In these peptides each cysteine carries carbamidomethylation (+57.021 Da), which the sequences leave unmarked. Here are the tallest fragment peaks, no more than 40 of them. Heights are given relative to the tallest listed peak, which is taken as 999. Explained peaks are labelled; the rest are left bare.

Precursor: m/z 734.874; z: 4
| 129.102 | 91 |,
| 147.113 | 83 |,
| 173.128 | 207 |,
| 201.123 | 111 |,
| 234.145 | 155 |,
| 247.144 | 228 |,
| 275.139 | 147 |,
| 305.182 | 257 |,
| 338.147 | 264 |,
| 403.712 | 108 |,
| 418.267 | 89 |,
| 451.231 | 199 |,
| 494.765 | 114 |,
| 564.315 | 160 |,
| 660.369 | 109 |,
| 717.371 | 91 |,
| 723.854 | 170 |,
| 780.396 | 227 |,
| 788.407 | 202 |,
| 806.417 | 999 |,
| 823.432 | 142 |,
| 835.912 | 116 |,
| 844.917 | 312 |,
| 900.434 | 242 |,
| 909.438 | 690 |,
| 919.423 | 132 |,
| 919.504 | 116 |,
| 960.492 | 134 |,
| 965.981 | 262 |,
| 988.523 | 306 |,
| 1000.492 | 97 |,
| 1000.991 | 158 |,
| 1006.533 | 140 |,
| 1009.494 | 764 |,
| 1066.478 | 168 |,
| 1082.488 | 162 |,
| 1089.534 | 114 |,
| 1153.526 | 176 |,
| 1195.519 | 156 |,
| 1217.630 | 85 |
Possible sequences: no peptide assigned
Precursor neutral mass: 2935.467 Da

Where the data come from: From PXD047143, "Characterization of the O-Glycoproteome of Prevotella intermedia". The sample was taken from Prevotella intermedia ATCC 25611 = DSM 20706. The sample: strain: ATCC 25611. The proteins had been digested by trypsin. The peptides were measured on Orbitrap Fusion Lumos.